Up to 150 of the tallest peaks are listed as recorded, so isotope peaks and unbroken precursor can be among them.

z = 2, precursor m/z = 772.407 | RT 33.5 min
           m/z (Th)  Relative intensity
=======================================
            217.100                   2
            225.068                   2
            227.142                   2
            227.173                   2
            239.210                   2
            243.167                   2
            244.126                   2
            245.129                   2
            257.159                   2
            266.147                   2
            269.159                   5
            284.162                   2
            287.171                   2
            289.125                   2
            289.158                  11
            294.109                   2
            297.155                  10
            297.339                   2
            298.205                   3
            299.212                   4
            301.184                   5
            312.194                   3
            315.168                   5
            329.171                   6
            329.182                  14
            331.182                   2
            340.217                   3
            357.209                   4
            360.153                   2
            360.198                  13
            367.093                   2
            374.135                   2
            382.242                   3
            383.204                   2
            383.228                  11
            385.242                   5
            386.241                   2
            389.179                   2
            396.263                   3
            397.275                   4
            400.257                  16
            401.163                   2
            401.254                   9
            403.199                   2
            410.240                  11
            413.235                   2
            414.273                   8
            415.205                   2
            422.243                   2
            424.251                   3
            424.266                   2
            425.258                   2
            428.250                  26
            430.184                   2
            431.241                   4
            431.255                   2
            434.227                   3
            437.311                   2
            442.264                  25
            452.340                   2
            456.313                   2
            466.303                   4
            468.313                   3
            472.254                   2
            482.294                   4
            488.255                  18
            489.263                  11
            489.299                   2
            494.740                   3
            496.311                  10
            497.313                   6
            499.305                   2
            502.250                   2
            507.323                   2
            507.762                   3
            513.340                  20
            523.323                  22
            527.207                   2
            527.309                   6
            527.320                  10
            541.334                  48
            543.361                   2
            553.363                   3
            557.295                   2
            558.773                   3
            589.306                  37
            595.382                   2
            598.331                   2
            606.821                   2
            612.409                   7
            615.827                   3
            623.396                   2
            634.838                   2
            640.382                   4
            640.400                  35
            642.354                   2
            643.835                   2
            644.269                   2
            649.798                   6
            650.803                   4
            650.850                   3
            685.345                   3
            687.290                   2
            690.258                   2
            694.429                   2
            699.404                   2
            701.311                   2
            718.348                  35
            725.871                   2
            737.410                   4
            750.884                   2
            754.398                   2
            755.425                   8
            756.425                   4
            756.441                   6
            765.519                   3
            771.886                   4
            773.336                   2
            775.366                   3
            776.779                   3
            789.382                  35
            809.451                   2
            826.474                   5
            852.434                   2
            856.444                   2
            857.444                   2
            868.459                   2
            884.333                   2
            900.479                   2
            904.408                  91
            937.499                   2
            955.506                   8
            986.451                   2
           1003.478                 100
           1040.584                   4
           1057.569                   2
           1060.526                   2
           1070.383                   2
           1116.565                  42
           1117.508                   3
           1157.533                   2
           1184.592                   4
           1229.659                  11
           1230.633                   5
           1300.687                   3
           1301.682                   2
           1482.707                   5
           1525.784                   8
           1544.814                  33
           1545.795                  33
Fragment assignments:
y2 289.158
y3 360.198
y4 431.241
y5 488.255
y6 589.306
y7 718.348
y8 789.382
y9 904.408
y10 1003.478
y10^2 502.250
y11 1116.565
y12 1229.659
y13 1300.687
y13^2 650.850
b3 244.126
b4 315.168
b5 428.250
b6 541.334
b7 640.400
b8 755.425
b9 826.474
b10 955.506
b13 1184.592
y7-NH3 701.311
y10-NH3 986.451
y12-NH3^2 606.821
y14-H2O^2 685.345
b4-H2O 297.155
b5-H2O 410.240
b6-H2O 523.323
b8-H2O 737.410
b10-H2O 937.499
a4 287.171
a5 400.257
a6 513.340
a7 612.409
internal-GSAL 329.182
internal-SALL 385.242
internal-SALL isotope 386.241
b8 isotope 756.425
y13 isotope 1301.682
Matches:
* VGSALLVDAETGAANR (prob. 0.99)
Formula: C64H110N20O24 | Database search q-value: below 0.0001 | From protein: Glutamate 5-kinase (proB, B8GYI6) | Protein's organism: Caulobacter vibrioides | Measured neutral mass: 1542.799 Da | Stretches of unproven order: V1-S3, N15-R16

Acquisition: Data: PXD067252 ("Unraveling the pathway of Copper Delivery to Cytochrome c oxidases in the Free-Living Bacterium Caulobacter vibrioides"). The sample is from Caulobacter vibrioides NA1000. Experimental condition: strain: NA1000; material: whole cells. The digestion used trypsin. Source instrument: timsTOF Pro.